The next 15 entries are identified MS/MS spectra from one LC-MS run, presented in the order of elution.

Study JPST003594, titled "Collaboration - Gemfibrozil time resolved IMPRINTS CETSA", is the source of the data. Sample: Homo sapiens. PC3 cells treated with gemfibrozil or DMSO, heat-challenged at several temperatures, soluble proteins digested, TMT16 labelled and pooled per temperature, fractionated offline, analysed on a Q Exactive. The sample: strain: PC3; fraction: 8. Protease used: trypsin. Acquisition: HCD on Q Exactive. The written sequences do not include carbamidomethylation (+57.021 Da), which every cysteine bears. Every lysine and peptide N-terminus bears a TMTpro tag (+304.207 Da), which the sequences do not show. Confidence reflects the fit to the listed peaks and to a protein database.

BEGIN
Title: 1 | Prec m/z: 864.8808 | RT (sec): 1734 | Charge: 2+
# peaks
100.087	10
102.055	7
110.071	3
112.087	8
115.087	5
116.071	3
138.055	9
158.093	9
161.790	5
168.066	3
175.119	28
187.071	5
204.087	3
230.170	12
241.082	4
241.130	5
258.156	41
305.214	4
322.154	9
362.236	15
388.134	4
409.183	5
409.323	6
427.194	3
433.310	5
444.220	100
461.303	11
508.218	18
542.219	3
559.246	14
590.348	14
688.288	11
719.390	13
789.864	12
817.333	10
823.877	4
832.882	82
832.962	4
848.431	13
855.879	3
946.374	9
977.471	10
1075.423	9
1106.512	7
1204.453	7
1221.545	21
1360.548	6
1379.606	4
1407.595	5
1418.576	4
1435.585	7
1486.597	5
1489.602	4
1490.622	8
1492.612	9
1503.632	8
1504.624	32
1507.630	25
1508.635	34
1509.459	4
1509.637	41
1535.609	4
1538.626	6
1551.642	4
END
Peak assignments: 175.119 y1 +R; 322.154 y2 +M[+15.9949]; 508.218 y4 +GE; 362.236 b1 +G; 461.303 b2 +V; 590.348 b3 +E; 719.390 b4 +E; 848.431 b5 +E; 977.471 b6 +E; 1106.512 b7 +E; 1221.545 b8 +D; 1407.595 b10 +GE; 158.093 y1-NH3; 258.156 y2-CH4SO; 444.220 y4-CH4SO; 559.246 y5-CH4SO; 688.288 y6-CH4SO; 817.333 y7-CH4SO; 946.374 y8-CH4SO; 1075.423 y9-CH4SO; 1204.453 y10-CH4SO; 433.310 a2; 1379.606 a10; 832.882 parent-CH4SO++; 855.879 parent-H2O++; 388.134 EEE internal; 102.055 imm. E; 112.087 imm. R-NH3; 305.214 whole tag
Likeliest peptide: GVEEEEEDGEM[+15.9949]R (99%)
Molecular formula: C62[13C]7H110N16[15N]2O31S | Error: -0.6 ppm | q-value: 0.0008 | Measured neutral mass: 1727.747 Da

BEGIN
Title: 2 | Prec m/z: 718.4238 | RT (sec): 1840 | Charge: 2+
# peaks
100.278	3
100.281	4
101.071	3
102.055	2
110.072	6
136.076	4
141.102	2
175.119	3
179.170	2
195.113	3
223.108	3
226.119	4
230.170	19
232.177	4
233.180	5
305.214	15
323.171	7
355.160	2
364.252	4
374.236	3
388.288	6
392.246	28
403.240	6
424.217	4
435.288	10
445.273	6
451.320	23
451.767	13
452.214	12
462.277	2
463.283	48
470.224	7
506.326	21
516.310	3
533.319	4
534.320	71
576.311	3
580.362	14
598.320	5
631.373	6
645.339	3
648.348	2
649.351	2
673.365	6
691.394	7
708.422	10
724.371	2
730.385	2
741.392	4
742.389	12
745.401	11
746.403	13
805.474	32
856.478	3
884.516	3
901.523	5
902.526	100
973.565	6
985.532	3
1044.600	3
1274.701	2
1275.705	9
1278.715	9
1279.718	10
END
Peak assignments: 451.320 y1 +K; 580.362 y2 +E; 708.422 y3 +Q; 805.474 y4 +P; 403.240 y4++; 902.526 y5 +P; 451.767 y5++; 973.565 y6 +A; 1044.600 y7 +A; 392.246 b1 +S; 463.283 b2 +A; 534.320 b3 +A; 631.373 b4 +P; 856.478 b6 +PQ; 985.532 b7 +E; 691.394 y3-NH3; 884.516 y5-H2O; 445.273 b2-H2O; 516.310 b3-H2O; 364.252 a1; 435.288 a2; 506.326 a3; 195.113 PP internal; 226.119 PQ internal; 323.171 PPQ internal; 355.160 PQE internal; 452.214 PPQE internal; 101.071 imm. Q; 102.055 imm. E; 305.214 whole tag
Likeliest peptide: SAAPPQEK (99%)
Molecular formula: C51[13C]14H108N12[15N]4O19 | Error: +0.2 ppm | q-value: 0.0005 | Measured neutral mass: 1434.833 Da

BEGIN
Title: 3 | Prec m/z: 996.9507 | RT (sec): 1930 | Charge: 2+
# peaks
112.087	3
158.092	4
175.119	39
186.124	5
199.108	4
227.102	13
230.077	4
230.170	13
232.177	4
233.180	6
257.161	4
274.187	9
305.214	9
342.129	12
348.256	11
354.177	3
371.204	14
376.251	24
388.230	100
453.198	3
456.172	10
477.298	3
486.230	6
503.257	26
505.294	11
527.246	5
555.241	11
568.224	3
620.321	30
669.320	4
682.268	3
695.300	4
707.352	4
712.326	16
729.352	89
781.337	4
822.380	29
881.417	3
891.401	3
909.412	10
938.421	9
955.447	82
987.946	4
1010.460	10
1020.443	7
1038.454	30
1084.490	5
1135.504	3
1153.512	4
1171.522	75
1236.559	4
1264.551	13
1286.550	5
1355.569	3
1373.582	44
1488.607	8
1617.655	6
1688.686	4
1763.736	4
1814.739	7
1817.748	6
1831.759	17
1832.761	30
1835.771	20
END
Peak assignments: 175.119 y1 +R; 274.187 y2 +V; 388.230 y3 +N; 503.257 y4 +D; 729.352 y6 +PE; 955.447 y8 +PE; 1084.490 y9 +E; 1171.522 y10 +S; 1286.550 y11 +D; 1373.582 y12 +S; 1488.607 y13 +D; 1617.655 y14 +E; 376.251 b1 +A; 505.294 b2 +E; 620.321 b3 +D; 707.352 b4 +S; 822.380 b5 +D; 909.412 b6 +S; 1038.454 b7 +E; 1135.504 b8 +P; 1264.551 b9 +E; 158.092 y1-NH3; 257.161 y2-NH3; 371.204 y3-NH3; 486.230 y4-NH3; 712.326 y6-NH3; 938.421 y8-NH3; 1153.512 y10-H2O; 1355.569 y12-H2O; 891.401 b6-H2O; 1020.443 b7-H2O; 348.256 a1; 477.298 a2; 881.417 a6; 1010.460 a7; 1236.559 a9; 987.946 parent-H2O++; 199.108 EP-CO internal; 227.102 EP internal; 230.077 DN internal; 342.129 PED internal; 453.198 EPEP internal; 456.172 PEDN internal; 555.241 PEDNV internal; 568.224 PEPED internal; 682.268 PEPEDN internal; 112.087 imm. R-NH3; 305.214 whole tag
Likeliest peptide: AEDSDSEPEPEDNVR (99%)
Molecular formula: C74[13C]7H126N20[15N]2O36 | Error: -0.6 ppm | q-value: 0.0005 | Measured neutral mass: 1991.887 Da

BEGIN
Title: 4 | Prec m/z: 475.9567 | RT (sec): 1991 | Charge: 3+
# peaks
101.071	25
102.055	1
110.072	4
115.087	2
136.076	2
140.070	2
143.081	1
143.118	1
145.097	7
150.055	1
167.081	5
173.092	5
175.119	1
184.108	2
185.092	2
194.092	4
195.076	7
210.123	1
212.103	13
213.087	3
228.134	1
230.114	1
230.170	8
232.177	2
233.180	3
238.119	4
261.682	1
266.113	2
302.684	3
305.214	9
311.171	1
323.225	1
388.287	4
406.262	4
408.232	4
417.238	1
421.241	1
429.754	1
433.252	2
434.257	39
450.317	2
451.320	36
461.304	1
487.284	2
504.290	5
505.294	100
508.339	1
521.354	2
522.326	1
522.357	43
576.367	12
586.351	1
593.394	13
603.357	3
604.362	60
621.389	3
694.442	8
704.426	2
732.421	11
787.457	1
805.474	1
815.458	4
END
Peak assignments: 451.320 y1 +K; 522.357 y2 +A; 261.682 y2++; 593.394 y3 +A; 694.442 y4 +T; 434.257 b1 +E; 505.294 b2 +A; 604.362 b3 +V; 732.421 b4 +Q; 805.474 y5-NH3; 487.284 b2-H2O; 586.351 b3-H2O; 815.458 b5-H2O; 406.262 a1; 576.367 a3; 704.426 a4; 115.087 AA-CO internal; 143.081 AA internal; 145.097 TA-CO internal; 173.092 TA internal; 212.103 QT-H2O internal; 228.134 VQ internal; 230.114 QT internal; 101.071 imm. Q; 102.055 imm. E; 305.214 whole tag
Likeliest peptide: EAVQTAAK (99%)
Molecular formula: C50[13C]14H110N12[15N]4O19 | Error: -0.1 ppm | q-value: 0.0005 | Measured neutral mass: 1424.848 Da

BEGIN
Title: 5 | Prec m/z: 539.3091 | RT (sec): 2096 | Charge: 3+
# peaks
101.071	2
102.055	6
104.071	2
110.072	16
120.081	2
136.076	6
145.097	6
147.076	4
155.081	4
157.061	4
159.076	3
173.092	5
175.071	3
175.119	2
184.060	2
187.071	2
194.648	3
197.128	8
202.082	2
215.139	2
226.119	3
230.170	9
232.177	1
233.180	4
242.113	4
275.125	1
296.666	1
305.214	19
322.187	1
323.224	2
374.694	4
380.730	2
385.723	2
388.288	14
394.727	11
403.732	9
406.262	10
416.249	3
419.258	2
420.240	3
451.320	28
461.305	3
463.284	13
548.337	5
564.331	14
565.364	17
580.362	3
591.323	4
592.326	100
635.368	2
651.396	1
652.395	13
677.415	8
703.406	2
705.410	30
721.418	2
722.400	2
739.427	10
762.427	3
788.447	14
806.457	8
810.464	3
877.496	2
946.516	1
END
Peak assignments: 451.320 y1 +K; 565.364 y2 +N; 652.395 y3 +S; 739.427 y4 +S; 810.464 y5 +A; 406.262 b1 +T; 463.284 b2 +G; 592.326 b3 +E; 705.410 b4 +I; 806.457 b5 +T; 877.496 b6 +A; 548.337 y2-NH3; 635.368 y3-NH3; 721.418 y4-H2O; 722.400 y4-NH3; 788.447 b5-H2O; 946.516 b7-H2O; 564.331 a3; 677.415 a4; 145.097 TA-CO internal; 147.076 SS-CO internal; 155.081 TA-H2O internal; 157.061 SS-H2O internal; 159.076 AS internal; 173.092 TA internal; 175.071 SS internal; 187.071 GE internal; 197.128 IT-H2O internal; 202.082 SN internal; 215.139 IT internal; 102.055 imm. E; 305.214 whole tag
Likeliest peptide: TGEITASSNK (99%)
Molecular formula: C56[13C]14H120N14[15N]4O24 | Error: -1.2 ppm | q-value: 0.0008 | Measured neutral mass: 1614.905 Da

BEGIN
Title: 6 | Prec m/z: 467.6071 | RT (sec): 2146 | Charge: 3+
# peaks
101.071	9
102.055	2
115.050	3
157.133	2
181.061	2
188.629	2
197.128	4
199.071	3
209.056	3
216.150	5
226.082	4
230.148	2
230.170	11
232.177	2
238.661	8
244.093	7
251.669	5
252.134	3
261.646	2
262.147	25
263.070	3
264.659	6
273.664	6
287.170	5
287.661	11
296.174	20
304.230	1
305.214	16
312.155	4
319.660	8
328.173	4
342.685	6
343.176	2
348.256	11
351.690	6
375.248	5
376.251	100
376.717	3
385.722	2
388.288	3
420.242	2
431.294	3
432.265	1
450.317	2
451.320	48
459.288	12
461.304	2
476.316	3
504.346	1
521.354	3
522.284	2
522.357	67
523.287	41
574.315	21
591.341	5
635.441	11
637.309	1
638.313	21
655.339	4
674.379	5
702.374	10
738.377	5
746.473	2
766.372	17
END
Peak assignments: 451.320 y1 +K; 522.357 y2 +A; 635.441 y3 +L; 376.251 b1 +A; 523.287 b2 +M[+15.9949]; 638.313 b3 +D; 766.372 b4 +Q; 504.346 y2-H2O; 746.473 y4-NH3; 459.288 b2-CH4SO; 574.315 b3-CH4SO; 702.374 b4-CH4SO; 348.256 a1; 738.377 a4; 244.093 DQ internal; 263.070 M[+15.9949]D internal; 101.071 imm. Q; 305.214 whole tag
Likeliest peptide: AM[+15.9949]DQLAK (99%)
Molecular formula: C48[13C]14H107N11[15N]4O18S | Error: +0.3 ppm | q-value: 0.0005 | Measured neutral mass: 1399.799 Da

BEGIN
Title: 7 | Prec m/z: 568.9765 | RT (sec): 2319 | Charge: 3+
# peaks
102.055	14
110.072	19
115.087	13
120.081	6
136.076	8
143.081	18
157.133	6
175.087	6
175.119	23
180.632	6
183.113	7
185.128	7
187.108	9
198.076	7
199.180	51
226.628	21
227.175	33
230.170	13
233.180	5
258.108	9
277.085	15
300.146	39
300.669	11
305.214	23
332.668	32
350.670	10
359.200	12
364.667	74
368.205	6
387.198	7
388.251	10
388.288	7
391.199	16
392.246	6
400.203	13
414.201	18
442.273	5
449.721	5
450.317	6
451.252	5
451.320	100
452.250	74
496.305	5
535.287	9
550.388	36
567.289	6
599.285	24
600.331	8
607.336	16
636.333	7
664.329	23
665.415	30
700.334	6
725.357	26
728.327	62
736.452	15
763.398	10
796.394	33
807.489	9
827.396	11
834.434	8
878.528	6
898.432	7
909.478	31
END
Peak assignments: 451.320 y1 +K; 550.388 y2 +V; 665.415 y3 +D; 736.452 y4 +A; 807.489 y5 +A; 878.528 y6 +A; 452.250 b1 +M[+15.9949]; 599.285 b2 +M[+15.9949]; 728.327 b3 +E; 827.396 b4 +V; 898.432 b5 +A; 535.287 b2-CH4SO; 664.329 b3-CH4SO; 763.398 b4-CH4SO; 834.434 b5-CH4SO; 700.334 a3; 258.108 AAD internal; 102.055 imm. E; 305.214 whole tag
Likeliest peptide: M[+15.9949]M[+15.9949]EVAAADVK (99%)
Molecular formula: C60[13C]14H127N13[15N]4O23S2 | Error: -0.4 ppm | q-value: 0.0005 | Measured neutral mass: 1703.908 Da

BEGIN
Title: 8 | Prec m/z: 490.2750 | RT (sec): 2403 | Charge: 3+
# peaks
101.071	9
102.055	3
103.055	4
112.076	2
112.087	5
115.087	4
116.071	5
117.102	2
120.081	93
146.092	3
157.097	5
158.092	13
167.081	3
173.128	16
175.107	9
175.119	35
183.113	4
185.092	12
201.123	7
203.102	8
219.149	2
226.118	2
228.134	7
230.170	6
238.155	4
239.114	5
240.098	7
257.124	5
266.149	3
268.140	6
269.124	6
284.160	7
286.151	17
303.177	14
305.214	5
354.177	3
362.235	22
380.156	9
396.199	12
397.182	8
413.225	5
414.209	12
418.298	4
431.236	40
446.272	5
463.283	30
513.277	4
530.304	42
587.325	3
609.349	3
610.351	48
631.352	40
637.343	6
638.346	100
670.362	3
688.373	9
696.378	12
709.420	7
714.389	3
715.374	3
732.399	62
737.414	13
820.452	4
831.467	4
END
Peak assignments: 175.119 y1 +R; 303.177 y2 +Q; 431.236 y3 +Q; 530.304 y4 +V; 631.352 y5 +T; 732.399 y6 +T; 831.467 y7 +V; 362.235 b1 +G; 638.346 b3 +EF; 737.414 b4 +V; 158.092 y1-NH3; 286.151 y2-NH3; 413.225 y3-H2O; 414.209 y3-NH3; 513.277 y4-NH3; 714.389 y6-H2O; 715.374 y6-NH3; 820.452 b5-H2O; 463.283 a2; 610.351 a3; 709.420 a4; 173.128 VT-CO internal; 175.107 TT-CO internal; 183.113 VT-H2O internal; 185.092 TT-H2O internal; 201.123 VT internal; 203.102 TT internal; 228.134 VQ internal; 257.124 QQ internal; 101.071 imm. Q; 102.055 imm. E; 112.087 imm. R-NH3; 120.081 imm. F; 305.214 whole tag
Likeliest peptide: GEFVTTVQQR (99%)
Molecular formula: C58[13C]7H106N16[15N]2O20 | Error: +1.7 ppm | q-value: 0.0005 | Measured neutral mass: 1467.803 Da

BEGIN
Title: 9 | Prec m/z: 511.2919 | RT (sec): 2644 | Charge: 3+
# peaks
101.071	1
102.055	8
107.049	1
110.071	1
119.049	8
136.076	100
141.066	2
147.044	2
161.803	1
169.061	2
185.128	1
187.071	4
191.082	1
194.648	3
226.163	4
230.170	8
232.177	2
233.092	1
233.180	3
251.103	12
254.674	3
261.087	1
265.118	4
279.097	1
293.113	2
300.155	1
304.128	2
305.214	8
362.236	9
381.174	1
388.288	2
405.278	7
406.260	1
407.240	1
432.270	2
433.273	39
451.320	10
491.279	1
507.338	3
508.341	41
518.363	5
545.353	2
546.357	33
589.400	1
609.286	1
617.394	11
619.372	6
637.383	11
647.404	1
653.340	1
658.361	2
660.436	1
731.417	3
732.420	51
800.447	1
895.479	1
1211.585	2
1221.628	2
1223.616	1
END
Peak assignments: 451.320 y1 +K; 226.163 y1++; 508.341 y2 +G; 254.674 y2++; 637.383 y3 +E; 800.447 y4 +Y; 362.236 b1 +G; 433.273 b2 +A; 546.357 b3 +L; 617.394 b4 +A; 732.420 b5 +D; 895.479 b6 +Y; 619.372 y3-H2O; 405.278 a2; 518.363 a3; 589.400 a4; 185.128 AL internal; 187.071 AD internal; 251.103 DY-CO internal; 265.118 YE-CO internal; 279.097 DY internal; 293.113 YE internal; 300.155 LAD internal; 102.055 imm. E; 136.076 imm. Y; 305.214 whole tag
Likeliest peptide: GALADYEGK (99%)
Molecular formula: C56[13C]14H112N12[15N]4O21 | Error: -0.0 ppm | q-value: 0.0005 | Measured neutral mass: 1530.854 Da

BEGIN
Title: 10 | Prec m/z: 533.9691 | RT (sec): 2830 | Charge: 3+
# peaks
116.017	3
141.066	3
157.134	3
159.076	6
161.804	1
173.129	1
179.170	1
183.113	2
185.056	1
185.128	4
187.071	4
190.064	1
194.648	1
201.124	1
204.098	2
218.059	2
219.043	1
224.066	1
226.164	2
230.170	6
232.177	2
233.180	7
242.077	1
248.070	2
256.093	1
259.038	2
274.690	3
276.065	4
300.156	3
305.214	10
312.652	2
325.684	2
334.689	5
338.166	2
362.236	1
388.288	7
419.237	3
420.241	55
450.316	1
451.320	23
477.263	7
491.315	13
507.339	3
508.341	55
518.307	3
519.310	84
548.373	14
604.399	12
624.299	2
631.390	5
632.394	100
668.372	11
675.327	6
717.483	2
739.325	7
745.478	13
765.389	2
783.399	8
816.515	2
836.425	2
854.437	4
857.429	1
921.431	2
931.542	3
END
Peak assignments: 451.320 y1 +K; 226.164 y1++; 548.373 y2 +P; 274.690 y2++; 362.236 b1 +G; 477.263 b2 +D; 624.299 b3 +M[+15.9949]; 739.325 b4 +D; 675.327 b4-CH4SO; 921.431 b6-H2O; 305.214 whole tag
Likeliest peptide: GDM[+15.9949]DISLPK (90%)
Molecular formula: C57[13C]14H120N12[15N]4O22S | Error: +1.2 ppm | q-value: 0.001 | Measured neutral mass: 1598.885 Da

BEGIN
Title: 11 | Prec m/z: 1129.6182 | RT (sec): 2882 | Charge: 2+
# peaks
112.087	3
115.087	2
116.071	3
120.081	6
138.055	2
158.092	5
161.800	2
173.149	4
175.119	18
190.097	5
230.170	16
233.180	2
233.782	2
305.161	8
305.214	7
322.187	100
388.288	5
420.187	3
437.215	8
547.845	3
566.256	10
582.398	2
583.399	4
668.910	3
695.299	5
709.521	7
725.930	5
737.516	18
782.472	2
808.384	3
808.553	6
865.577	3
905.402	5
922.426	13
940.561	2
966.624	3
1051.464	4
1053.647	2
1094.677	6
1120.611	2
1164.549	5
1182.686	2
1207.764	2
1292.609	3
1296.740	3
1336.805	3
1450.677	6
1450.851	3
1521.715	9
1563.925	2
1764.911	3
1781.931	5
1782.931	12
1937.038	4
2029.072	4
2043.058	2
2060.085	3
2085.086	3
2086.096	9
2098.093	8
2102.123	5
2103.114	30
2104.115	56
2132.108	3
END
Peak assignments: 175.119 y1 +R; 322.187 y2 +F; 437.215 y3 +D; 566.256 y4 +E; 695.299 y5 +E; 808.384 y6 +I; 922.426 y7 +N; 1051.464 y8 +E; 1164.549 y9 +I; 1292.609 y10 +Q; 1450.677 y12 +GT; 1521.715 y13 +A; 737.516 b1 +K; 808.553 b2 +A; 865.577 b3 +G; 966.624 b4 +T; 1094.677 b5 +Q; 1207.764 b6 +I; 1336.805 b7 +E; 668.910 b7++; 1450.851 b8 +N; 725.930 b8++; 1563.925 b9 +I; 782.472 b9++; 1937.038 b12 +EED; 158.092 y1-NH3; 305.161 y2-NH3; 420.187 y3-NH3; 905.402 y7-NH3; 709.521 a1; 1120.611 parent-H2O++; 112.087 imm. R-NH3; 120.081 imm. F; 305.214 whole tag
Likeliest peptide: KAGTQIENIEEDFR (99%)
Molecular formula: C86[13C]14H162N22[15N]4O32 | Error: +0.8 ppm | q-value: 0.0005 | Measured neutral mass: 2257.222 Da

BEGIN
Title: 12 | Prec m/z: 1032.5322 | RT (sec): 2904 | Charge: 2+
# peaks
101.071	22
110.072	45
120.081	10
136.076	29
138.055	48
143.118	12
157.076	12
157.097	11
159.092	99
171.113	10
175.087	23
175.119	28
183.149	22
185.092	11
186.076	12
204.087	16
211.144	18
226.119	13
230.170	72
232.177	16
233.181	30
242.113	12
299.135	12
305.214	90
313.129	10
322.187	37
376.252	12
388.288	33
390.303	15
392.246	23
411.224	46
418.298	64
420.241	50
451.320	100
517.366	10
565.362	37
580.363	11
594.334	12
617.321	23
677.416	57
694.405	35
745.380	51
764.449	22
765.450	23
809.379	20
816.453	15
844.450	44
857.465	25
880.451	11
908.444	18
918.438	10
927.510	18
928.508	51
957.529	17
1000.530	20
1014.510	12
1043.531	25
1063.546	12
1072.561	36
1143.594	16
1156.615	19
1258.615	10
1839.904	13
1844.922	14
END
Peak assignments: 451.320 y1 +K; 565.362 y2 +N; 694.405 y3 +E; 857.465 y4 +Y; 928.508 y5 +A; 1043.531 y6 +D; 1156.615 y7 +L; 420.241 b1 +D; 809.379 b4 +M[+15.9949]NQ; 908.444 b5 +V; 617.321 b3-CH4SO; 745.380 b4-CH4SO; 844.450 b5-CH4SO; 957.529 b6-CH4SO; 1072.561 b7-CH4SO; 1143.594 b8-CH4SO; 392.246 a1; 880.451 a5; 1000.530 parent-CH4SO++; 101.071 imm. Q; 136.076 imm. Y; 305.214 whole tag
Likeliest peptide: DM[+15.9949]NQVLDAYENK (99%)
Molecular formula: C76[13C]14H144N18[15N]4O30S | Error: +0.4 ppm | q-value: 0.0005 | Measured neutral mass: 2063.050 Da

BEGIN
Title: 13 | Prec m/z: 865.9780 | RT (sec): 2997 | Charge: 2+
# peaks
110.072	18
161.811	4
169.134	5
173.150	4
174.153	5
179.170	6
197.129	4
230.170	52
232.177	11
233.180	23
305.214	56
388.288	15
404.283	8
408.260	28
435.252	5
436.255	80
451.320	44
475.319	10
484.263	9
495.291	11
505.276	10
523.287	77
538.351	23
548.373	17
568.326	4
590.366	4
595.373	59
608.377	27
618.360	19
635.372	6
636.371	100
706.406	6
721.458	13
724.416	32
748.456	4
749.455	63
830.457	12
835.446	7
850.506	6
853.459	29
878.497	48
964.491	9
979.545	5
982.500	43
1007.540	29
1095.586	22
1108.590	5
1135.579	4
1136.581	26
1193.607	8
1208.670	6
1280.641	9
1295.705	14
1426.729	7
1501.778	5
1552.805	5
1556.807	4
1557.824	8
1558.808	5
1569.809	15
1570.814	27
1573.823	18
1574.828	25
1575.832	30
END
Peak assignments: 451.320 y1 +K; 538.351 y2 +S; 595.373 y3 +G; 724.416 y4 +E; 853.459 y5 +E; 982.500 y6 +E; 1095.586 y7 +I; 1208.670 y8 +L; 1295.705 y9 +S; 436.255 b1 +M; 523.287 b2 +S; 636.371 b3 +L; 749.455 b4 +I; 878.497 b5 +E; 1007.540 b6 +E; 1136.581 b7 +E; 1193.607 b8 +G; 1280.641 b9 +S; 706.406 y4-H2O; 835.446 y5-H2O; 964.491 y6-H2O; 505.276 b2-H2O; 618.360 b3-H2O; 408.260 a1; 495.291 a2; 608.377 a3; 721.458 a4; 850.506 a5; 979.545 a6; 1108.590 a7; 305.214 whole tag
Likeliest peptide: MSLIEEEGSK (99%)
Molecular formula: C62[13C]14H129N13[15N]4O25S | Error: -0.2 ppm | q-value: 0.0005 | Measured neutral mass: 1729.941 Da

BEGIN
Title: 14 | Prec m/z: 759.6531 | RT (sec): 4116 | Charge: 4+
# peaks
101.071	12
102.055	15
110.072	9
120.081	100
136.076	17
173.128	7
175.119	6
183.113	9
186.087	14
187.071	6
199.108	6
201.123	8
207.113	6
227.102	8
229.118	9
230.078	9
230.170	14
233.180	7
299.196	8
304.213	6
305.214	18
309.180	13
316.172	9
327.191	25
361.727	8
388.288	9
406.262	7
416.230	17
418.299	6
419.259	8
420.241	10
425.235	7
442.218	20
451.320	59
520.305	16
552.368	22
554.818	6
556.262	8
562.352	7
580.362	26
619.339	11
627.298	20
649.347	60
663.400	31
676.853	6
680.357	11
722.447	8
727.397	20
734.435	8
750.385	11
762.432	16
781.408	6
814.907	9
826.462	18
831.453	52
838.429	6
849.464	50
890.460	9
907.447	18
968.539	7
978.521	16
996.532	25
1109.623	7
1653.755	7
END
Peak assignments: 451.320 y1 +K; 304.213 y2++ +R; 722.447 y3 +D; 361.727 y3++; 554.818 y7++; 619.339 y8++ +E; 676.853 y9++ +D; 750.385 y10++ +F; 814.907 y11++ +E; 907.447 y13++ +GQ; 419.259 b1 +N; 520.305 b2 +T; 649.347 b3 +E; 762.432 b4 +I; 849.464 b5 +S; 996.532 b6 +F; 1109.623 b7 +I; 831.453 b5-H2O; 978.521 b6-H2O; 734.435 a4; 968.539 a6; 173.128 IS-CO internal; 183.113 IS-H2O internal; 186.087 GQ internal; 187.071 AD internal; 201.123 IS internal; 229.118 EV internal; 101.071 imm. Q; 102.055 imm. E; 120.081 imm. F; 305.214 whole tag
Likeliest peptide: NTEISFILGQEFDEVTADDRK (99%)
Molecular formula: C121[13C]14H213N29[15N]4O45 | Error: +2.9 ppm | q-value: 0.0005 | Measured neutral mass: 3034.583 Da

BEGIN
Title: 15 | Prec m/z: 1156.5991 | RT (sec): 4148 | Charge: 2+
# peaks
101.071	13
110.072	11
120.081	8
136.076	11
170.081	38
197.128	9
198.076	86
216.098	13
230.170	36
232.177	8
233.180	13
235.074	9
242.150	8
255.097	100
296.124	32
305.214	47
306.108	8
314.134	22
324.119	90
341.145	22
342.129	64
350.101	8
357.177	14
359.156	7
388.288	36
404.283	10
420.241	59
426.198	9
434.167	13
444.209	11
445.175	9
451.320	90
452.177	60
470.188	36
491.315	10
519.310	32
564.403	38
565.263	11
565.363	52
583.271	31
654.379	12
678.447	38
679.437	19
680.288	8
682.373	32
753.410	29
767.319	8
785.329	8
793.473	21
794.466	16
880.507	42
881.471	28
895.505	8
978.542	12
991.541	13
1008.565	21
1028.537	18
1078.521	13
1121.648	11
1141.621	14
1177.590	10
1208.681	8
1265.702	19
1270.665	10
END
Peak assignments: 564.403 y2 +KL; 679.437 y3 +D; 794.466 y4 +D; 895.505 y5 +T; 420.241 b1 +D; 519.310 b2 +V; 682.373 b3 +Y; 753.410 b4 +A; 881.471 b5 +Q; 1028.537 b6 +F; 1141.621 b7 +L; 1270.665 b8 +E; 978.542 y6-CH4SO; 491.315 a2; 654.379 a3; 101.071 imm. Q; 120.081 imm. F; 136.076 imm. Y; 305.214 whole tag
Likeliest peptide: DVYAQFLEM[+15.9949]TDDKL (99%)
Molecular formula: C91[13C]14H164N18[15N]4O33S | Error: -2.9 ppm | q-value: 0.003 | Measured neutral mass: 2311.184 Da